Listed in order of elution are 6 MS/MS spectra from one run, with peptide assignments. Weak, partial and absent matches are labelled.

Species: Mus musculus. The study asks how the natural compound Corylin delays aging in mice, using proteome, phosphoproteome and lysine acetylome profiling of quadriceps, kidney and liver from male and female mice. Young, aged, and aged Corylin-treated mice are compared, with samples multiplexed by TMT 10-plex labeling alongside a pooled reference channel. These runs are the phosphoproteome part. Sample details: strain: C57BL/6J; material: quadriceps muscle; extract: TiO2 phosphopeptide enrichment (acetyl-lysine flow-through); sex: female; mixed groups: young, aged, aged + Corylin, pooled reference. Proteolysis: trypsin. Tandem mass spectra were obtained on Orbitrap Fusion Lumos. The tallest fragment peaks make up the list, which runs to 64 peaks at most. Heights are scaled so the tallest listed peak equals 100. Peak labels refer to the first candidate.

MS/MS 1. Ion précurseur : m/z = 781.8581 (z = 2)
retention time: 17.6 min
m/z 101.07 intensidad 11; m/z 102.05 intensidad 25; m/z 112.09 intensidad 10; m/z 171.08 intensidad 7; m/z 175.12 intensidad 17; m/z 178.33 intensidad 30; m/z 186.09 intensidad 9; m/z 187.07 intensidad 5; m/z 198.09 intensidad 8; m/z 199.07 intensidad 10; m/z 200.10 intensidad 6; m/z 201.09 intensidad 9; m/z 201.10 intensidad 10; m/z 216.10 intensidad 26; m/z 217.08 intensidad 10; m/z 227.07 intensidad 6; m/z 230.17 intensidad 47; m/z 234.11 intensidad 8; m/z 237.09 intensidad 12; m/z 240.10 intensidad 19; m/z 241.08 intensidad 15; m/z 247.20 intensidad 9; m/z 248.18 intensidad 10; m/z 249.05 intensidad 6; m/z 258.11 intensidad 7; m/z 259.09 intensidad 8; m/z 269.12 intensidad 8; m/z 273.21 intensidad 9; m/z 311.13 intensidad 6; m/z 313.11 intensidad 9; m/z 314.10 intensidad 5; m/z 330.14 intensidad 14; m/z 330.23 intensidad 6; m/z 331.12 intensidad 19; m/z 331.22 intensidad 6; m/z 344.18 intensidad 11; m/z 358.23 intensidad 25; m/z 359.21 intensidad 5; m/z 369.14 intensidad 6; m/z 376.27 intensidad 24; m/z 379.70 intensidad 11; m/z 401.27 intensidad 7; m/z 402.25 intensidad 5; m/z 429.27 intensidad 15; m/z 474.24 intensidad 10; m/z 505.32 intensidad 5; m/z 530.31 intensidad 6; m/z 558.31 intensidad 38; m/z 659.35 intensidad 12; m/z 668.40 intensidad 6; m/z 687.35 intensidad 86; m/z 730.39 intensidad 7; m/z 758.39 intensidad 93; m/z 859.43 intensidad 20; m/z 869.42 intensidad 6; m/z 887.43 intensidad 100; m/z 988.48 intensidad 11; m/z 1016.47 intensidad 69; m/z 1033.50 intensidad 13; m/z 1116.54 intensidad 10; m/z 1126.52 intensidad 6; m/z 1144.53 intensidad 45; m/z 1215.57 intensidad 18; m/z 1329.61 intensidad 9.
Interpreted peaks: 101.07 is imm(Q); 102.05 is imm(E); 186.09 is internal-AN; 200.10 is internal-QA; 201.09 is internal-AE; 216.10 is y2-H2O; 217.08 is y2-NH3; 230.17 is intact tag; 234.11 is y2; 240.10 is internal-EQ-H2O; 241.08 is internal-EE-H2O; 258.11 is internal-EQ; 259.09 is internal-EE; 330.14 is y3-H2O; 330.23 is a1; 331.12 is y3-NH3; 358.23 is b1; 401.27 is a2; 429.27 is b2; 530.31 is a3; 558.31 is b3; 659.35 is a4; 687.35 is b4; 730.39 is a5; 758.39 is b5; 859.43 is a6; 869.42 is b6-H2O; 887.43 is b6; 988.48 is a7; 1016.47 is b7; 1116.54 is a8; 1126.52 is b8-H2O; 1144.53 is b8; 1215.57 is b9; 1329.61 is b10
Hits:
* [+229.1629]-QAEEAEEQANTN | 99%
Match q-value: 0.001; Cleavage: one end was not made by the enzyme

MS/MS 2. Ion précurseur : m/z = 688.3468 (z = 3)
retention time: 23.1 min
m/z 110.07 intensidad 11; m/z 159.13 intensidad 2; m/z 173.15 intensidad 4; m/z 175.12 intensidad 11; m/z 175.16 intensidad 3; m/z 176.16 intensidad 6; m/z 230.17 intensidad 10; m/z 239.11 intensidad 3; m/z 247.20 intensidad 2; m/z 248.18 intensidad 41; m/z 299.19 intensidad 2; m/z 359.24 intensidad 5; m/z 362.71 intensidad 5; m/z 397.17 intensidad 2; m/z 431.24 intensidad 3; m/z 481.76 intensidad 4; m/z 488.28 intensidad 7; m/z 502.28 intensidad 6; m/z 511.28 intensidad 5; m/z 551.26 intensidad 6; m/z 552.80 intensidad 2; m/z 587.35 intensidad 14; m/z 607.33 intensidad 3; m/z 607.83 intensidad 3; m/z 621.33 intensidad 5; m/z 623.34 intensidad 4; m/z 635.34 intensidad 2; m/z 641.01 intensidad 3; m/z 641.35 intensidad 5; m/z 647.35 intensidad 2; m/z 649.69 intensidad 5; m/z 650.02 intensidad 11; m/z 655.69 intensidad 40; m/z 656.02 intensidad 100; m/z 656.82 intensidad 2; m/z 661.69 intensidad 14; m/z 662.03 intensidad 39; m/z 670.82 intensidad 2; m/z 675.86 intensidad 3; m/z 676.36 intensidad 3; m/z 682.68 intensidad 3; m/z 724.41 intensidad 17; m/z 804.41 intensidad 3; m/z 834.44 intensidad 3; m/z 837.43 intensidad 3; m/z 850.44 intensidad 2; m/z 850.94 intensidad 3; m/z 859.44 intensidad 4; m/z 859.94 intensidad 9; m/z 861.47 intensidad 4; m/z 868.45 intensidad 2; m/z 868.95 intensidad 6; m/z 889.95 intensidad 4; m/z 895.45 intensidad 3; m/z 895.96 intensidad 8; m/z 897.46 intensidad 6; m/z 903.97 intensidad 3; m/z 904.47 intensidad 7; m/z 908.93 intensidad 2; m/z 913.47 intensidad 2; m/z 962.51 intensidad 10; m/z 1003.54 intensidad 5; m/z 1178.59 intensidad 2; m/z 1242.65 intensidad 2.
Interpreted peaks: 110.07 is imm(H); 175.12 is y1; 230.17 is intact tag; 359.24 is y3; 362.71 is y6++; 431.24 is y7++; 481.76 is y8++; 488.28 is y4; 587.35 is y5; 724.41 is y6; 859.44 is b14-H3PO4++; 859.94 is b14-H3PO4++ isotope; 861.47 is y7; 962.51 is y8; 1178.59 is y10
Hits:
* [+229.1629]-ARS[+79.9663]TSATDTHHVELAR at M+2 | 35%
* [+229.1629]-ARSTS[+79.9663]ATDTHHVELAR at M+2 | 35%
* [+229.1629]-ARST[+79.9663]SATDTHHVELAR at M+2 | 20%

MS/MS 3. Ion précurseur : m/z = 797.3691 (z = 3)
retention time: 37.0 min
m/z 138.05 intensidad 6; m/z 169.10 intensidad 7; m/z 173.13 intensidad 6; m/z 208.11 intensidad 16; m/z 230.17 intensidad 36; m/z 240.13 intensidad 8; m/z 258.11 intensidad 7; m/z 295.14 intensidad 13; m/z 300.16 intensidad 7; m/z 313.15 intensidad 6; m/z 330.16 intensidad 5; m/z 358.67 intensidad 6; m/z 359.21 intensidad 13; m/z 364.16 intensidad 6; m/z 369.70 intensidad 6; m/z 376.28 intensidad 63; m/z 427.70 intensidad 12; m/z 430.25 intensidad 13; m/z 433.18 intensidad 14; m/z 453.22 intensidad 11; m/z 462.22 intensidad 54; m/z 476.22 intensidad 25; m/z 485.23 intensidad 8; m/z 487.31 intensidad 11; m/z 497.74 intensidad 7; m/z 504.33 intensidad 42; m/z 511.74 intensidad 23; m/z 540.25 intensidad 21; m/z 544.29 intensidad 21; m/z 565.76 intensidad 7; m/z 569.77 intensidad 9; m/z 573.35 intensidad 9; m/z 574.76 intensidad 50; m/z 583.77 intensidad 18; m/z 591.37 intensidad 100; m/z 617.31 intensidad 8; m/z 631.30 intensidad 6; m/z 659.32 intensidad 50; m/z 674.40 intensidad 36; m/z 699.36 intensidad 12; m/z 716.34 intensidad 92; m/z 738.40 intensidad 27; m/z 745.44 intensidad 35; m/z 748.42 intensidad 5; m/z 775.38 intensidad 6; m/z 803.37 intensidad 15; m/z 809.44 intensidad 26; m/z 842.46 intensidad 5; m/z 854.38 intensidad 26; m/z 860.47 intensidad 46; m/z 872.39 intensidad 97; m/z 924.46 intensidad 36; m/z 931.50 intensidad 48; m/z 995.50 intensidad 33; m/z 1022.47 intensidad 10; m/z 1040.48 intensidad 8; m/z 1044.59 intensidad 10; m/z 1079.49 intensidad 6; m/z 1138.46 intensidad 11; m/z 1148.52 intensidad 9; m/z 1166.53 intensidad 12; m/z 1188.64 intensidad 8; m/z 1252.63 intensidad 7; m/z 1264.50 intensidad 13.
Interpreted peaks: 169.10 is internal-PA; 230.17 is intact tag; 258.11 is internal-ADA; 300.16 is internal-LAD; 313.15 is internal-SPAG; 359.21 is b1; 369.70 is y4++; 376.28 is y1; 430.25 is b2; 487.31 is y2-NH3; 504.33 is y2; 544.29 is b3; 573.35 is y3-H2O; 591.37 is y3; 659.32 is b4; 674.40 is y4-CH4SO; 716.34 is b5; 738.40 is y4; 745.44 is y5-CH4SO; 809.44 is y5; 860.47 is y6-CH4SO; 872.39 is b7-H3PO4; 924.46 is y6; 931.50 is y7-CH4SO; 995.50 is y7; 1040.48 is b9-H3PO4; 1044.59 is y8-CH4SO; 1138.46 is b9; 1188.64 is y10-CH4SO; 1252.63 is y10; 1264.50 is b11-H2O
Hits:
* [+229.1629]-EANN[+0.9840]GS[+79.9663]SPAGSLADAM[+15.9949]SQK[+229.1629] | 90%

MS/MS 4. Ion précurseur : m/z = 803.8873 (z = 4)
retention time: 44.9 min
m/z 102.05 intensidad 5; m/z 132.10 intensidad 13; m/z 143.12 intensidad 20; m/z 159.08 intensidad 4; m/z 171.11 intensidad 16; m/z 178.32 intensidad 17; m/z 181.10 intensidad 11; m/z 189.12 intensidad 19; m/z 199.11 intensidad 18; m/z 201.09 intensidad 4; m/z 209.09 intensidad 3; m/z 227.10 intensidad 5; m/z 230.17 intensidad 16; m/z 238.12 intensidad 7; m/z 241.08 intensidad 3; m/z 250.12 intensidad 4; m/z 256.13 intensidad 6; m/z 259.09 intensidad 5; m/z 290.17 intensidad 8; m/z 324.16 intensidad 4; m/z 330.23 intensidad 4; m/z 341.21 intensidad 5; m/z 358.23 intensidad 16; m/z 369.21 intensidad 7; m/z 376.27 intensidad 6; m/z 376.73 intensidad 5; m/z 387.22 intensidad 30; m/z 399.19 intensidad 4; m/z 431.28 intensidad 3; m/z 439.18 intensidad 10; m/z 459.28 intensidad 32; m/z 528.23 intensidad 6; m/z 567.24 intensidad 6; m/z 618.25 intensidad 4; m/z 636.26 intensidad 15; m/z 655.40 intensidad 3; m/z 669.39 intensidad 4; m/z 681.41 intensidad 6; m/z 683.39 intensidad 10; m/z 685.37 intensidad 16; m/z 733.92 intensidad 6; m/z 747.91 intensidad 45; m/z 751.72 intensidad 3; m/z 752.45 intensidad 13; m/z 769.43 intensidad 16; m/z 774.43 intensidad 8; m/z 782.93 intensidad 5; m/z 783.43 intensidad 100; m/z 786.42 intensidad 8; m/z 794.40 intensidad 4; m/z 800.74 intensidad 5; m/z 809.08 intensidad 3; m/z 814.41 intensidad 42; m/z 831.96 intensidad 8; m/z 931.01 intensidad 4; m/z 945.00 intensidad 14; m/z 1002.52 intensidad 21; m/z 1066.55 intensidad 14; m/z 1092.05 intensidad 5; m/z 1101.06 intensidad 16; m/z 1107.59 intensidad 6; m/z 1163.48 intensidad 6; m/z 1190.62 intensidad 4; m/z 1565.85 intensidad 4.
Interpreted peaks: 102.05 is imm(E); 132.10 is y1; 159.08 is internal-TG; 171.11 is y2-H2O; 181.10 is internal-TP-H2O; 189.12 is y2; 199.11 is internal-TP; 201.09 is internal-EA; 209.09 is internal-PE-H2O; 227.10 is internal-PE; 230.17 is intact tag; 238.12 is internal-PTG-H2O; 241.08 is internal-EE-H2O; 256.13 is internal-PTG; 259.09 is internal-EE; 290.17 is y3; 324.16 is internal-EPP; 330.23 is a1; 358.23 is b1; 369.21 is y4-H2O; 387.22 is y4; 399.19 is internal-PTAE; 431.28 is a2; 439.18 is internal-PPED; 459.28 is b2; 528.23 is internal-PTAEE; 567.24 is internal-PPEDQ; 655.40 is internal-PK[+229.1629]EA; 681.41 is internal-EPPK[+229.1629]; 683.39 is b8++; 685.37 is b4; 747.91 is b9++; 752.45 is internal-PPK[+229.1629]EA; 774.43 is b10-H2O++; 783.43 is b10++; 786.42 is a5; 814.41 is b5; 831.96 is b11++; 945.00 is b13++; 1002.52 is b14++; 1066.55 is b15++; 1101.06 is b16-H3PO4++; 1565.85 is b10
Hits:
* [+229.1629]-QTPEEPPK[+229.1629]EAPPEDQS[+79.9663]PTAEEPTGI | 95%
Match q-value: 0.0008; Cleavage: one end was not made by the enzyme

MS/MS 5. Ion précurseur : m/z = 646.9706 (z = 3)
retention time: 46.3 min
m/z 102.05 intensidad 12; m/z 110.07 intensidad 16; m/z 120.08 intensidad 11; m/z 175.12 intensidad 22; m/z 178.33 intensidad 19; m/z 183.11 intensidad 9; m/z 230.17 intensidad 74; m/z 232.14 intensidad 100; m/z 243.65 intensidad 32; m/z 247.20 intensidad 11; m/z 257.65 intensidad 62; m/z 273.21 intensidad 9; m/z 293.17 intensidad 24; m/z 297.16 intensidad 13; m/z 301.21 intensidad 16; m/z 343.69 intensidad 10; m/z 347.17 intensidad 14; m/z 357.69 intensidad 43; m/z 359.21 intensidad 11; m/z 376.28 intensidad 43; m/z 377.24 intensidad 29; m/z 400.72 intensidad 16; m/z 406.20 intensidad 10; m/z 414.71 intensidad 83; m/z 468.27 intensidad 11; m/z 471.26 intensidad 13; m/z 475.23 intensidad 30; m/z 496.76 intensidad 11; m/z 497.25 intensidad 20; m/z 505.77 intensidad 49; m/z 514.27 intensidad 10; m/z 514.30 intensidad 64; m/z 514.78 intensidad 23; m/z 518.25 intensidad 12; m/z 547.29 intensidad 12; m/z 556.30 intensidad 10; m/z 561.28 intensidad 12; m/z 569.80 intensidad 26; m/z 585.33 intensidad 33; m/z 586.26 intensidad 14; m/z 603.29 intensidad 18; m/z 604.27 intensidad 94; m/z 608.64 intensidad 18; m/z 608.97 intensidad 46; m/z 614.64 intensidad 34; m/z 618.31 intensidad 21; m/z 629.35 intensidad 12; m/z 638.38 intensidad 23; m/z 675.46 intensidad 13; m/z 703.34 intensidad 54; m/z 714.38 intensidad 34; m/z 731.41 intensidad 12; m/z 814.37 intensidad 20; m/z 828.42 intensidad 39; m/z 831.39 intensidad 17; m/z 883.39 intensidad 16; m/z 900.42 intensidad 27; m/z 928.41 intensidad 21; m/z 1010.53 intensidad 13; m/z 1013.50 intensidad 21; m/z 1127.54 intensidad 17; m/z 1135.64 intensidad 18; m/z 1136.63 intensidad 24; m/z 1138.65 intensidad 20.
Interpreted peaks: 102.05 is imm(E); 110.07 is imm(H); 120.08 is imm(F); 175.12 is y1; 230.17 is intact tag; 232.14 is y2; 257.65 is b2++; 293.17 is b3++; 347.17 is y3; 357.69 is b4++; 377.24 is b1; 406.20 is b5-NH3++; 414.71 is b5++; 471.26 is b6++; 475.23 is y4; 505.77 is b7-H3PO4++; 514.30 is b2; 569.80 is b8-H3PO4++; 585.33 is b3; 586.26 is y5-H2O; 604.27 is y5; 703.34 is y6; 714.38 is b4; 814.37 is y7-NH3; 828.42 is b5; 831.39 is y7; 900.42 is y8-H3PO4; 1010.53 is b7-H3PO4; 1013.50 is y9-H3PO4; 1127.54 is y10-H3PO4
Hits:
* [+229.1629]-FHAQ[+0.9840]NLS[+79.9663]QVEQDGR | 90%

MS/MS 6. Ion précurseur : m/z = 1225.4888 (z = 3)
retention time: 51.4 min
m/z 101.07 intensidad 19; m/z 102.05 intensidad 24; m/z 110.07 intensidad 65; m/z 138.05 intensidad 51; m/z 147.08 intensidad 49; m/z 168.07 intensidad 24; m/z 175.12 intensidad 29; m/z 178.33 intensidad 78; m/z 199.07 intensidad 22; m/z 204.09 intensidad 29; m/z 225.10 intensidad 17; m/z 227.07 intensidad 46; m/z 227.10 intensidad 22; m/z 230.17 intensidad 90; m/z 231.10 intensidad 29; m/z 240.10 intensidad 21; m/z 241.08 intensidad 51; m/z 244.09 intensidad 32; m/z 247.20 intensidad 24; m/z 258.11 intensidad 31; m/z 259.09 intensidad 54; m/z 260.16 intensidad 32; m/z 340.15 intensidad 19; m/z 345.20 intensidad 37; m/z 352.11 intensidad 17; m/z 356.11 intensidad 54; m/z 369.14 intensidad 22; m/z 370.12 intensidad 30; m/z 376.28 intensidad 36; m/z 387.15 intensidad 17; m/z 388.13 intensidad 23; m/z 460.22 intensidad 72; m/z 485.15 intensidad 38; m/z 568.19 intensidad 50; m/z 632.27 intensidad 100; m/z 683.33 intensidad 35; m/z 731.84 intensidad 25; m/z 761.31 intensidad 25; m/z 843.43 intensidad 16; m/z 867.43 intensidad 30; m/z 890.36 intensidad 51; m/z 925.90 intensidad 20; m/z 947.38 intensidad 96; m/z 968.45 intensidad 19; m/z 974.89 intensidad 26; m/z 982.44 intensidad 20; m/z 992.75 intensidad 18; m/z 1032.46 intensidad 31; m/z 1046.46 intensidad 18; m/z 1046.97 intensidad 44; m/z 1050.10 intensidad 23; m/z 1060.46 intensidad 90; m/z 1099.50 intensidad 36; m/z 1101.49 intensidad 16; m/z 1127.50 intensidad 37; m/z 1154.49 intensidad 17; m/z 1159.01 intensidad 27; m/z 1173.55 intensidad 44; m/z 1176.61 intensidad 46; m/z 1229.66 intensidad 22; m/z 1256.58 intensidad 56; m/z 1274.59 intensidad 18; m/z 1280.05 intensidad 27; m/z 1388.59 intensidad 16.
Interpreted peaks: 101.07 is imm(Q); 102.05 is imm(E); 110.07 is imm(H); 147.08 is y1; 230.17 is intact tag; 244.09 is internal-DGA; 260.16 is y2; 345.20 is b1; 370.12 is internal-EEE-H2O; 388.13 is internal-EEE; 460.22 is b2; 632.27 is b4; 761.31 is b5; 890.36 is b6; 947.38 is b7; 1032.46 is a8; 1060.46 is b8; 1173.55 is b9; 1256.58 is b10-H2O; 1274.59 is b10
Hits:
* [+229.1629]-DDGDEEGLLTHS[+79.9663]EEELEHS[+79.9663]QDTDAEDGALQ at M+1 | 50%
* [+229.1629]-DDGDEEGLLTHS[+79.9663]EEELEHSQDT[+79.9663]DAEDGALQ at M+1 | 20%
* [+229.1629]-DDGDEEGLLTHSEEELEHS[+79.9663]QDT[+79.9663]DAEDGALQ at M+1 | 15%